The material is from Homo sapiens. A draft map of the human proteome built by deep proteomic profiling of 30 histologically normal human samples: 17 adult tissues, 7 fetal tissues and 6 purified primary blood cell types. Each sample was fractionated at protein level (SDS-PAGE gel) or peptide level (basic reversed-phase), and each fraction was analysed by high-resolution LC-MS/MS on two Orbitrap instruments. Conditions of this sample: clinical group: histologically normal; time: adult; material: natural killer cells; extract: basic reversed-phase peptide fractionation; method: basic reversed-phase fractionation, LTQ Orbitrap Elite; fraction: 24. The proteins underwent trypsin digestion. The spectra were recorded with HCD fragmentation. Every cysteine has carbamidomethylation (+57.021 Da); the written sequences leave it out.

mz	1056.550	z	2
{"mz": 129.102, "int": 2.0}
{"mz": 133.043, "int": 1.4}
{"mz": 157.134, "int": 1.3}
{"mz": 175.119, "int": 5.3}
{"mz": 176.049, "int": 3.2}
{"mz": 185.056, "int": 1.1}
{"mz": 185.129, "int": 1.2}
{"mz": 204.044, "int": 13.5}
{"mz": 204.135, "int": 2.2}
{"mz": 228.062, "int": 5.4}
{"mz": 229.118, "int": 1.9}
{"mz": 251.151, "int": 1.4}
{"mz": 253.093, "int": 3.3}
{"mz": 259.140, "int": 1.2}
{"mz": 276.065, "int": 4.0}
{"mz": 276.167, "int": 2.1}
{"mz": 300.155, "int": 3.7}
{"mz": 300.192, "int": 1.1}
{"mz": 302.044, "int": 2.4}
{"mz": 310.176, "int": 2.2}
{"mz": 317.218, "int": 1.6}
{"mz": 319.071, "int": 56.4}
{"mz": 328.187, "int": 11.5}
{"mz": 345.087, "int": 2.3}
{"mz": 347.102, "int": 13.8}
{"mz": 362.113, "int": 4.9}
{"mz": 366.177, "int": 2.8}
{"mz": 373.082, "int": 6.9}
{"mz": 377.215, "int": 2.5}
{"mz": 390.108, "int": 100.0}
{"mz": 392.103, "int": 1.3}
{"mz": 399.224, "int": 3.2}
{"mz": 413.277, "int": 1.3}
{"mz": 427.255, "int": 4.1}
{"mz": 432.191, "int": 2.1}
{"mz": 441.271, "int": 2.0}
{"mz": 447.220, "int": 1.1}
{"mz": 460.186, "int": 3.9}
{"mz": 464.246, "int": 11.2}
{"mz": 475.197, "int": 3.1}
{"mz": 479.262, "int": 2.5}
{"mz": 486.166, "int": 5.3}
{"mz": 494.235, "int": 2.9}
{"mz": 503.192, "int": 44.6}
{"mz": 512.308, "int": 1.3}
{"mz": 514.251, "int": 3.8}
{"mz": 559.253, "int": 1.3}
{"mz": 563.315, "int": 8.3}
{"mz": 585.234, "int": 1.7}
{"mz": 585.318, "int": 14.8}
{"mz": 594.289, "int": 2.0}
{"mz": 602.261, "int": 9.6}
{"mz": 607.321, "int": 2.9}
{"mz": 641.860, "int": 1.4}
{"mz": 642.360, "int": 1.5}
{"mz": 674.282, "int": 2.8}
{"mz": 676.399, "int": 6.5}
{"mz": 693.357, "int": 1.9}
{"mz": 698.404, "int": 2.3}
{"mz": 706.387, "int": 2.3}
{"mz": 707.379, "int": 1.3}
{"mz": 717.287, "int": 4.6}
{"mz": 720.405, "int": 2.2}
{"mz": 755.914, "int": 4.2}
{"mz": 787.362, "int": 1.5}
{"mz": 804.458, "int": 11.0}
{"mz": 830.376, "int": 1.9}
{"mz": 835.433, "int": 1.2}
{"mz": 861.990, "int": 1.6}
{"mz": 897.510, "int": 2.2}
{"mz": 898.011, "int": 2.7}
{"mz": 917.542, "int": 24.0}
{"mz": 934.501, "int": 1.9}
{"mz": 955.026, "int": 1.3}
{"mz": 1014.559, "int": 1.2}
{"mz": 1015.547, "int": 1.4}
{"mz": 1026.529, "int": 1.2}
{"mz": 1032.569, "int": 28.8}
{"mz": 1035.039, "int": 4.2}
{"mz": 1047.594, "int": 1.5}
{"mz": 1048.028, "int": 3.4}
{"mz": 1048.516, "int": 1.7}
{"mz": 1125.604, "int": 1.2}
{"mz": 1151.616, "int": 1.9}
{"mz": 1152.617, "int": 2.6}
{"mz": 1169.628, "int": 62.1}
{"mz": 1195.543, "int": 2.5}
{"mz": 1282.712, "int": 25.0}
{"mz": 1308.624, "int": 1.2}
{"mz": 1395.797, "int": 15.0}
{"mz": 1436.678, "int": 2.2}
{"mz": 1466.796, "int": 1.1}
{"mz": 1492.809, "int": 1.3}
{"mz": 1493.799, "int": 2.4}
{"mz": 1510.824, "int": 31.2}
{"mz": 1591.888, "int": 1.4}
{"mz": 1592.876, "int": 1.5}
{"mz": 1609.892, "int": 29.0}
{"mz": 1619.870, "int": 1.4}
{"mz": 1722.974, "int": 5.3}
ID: [Carbamyl]-CDAIVDLIHDIQIVSTTR
Match confidence: 99%
Molecular formula: C89H150N26O31S; Calculated monoisotopic mass: 2111.0681 Da; Bonds covered: 17 of 17; Protein: Nuclear pore membrane glycoprotein 210 (NUP210, Q8TEM1); Taxon: Homo sapiens; Observed mass: 2111.085 Da
Peaks accounted for: C(cam) immonium at 133.043; internal AI-CO at 157.134; y(1) at 175.119; a(1) at 176.049; internal AI at 185.129; b(1) at 204.044; internal DL at 229.118; internal IH at 251.151; internal HD at 253.093; y(2)-NH3 at 259.140; y(2) at 276.167; internal DAI at 300.155; internal IVS at 300.192; b(2) at 319.071; internal IVD at 328.187; a(3) at 362.113; internal IHD at 366.177; y(3) at 377.215; b(3) at 390.108; internal DAIV at 399.224; internal IVDL at 441.271; y(4)-NH3 at 447.220; y(4) at 464.246; a(4) at 475.197; internal DLIH at 479.262; internal HDIQ at 494.235; b(4) at 503.192; y(5) at 563.315; y(10)(2+) at 585.318; b(5) at 602.261; y(11)(2+) at 641.860; y(11)(2+) isotope at 642.360; y(6) at 676.399; y(12)(2+) at 698.404; b(6) at 717.287; y(13)(2+) at 755.914; y(7) at 804.458; b(7) at 830.376; y(15)(2+) at 861.990; y(16)(2+) at 897.510; y(16)(2+) isotope at 898.011; y(8) at 917.542; y(17)(2+) at 955.026; y(9)-H2O at 1014.559; y(9)-NH3 at 1015.547; y(9) at 1032.569; prec-NH3(2+) at 1048.028; y(10)-H2O at 1151.616; y(10)-H2O isotope at 1152.617; y(10) at 1169.628; b(10) at 1195.543; y(11) at 1282.712; b(11) at 1308.624; y(12) at 1395.797; b(12) at 1436.678; y(13)-H2O at 1492.809; y(13)-NH3 at 1493.799; y(13) at 1510.824; y(14)-H2O at 1591.888; y(14)-NH3 at 1592.876; y(14) at 1609.892; y(15) at 1722.974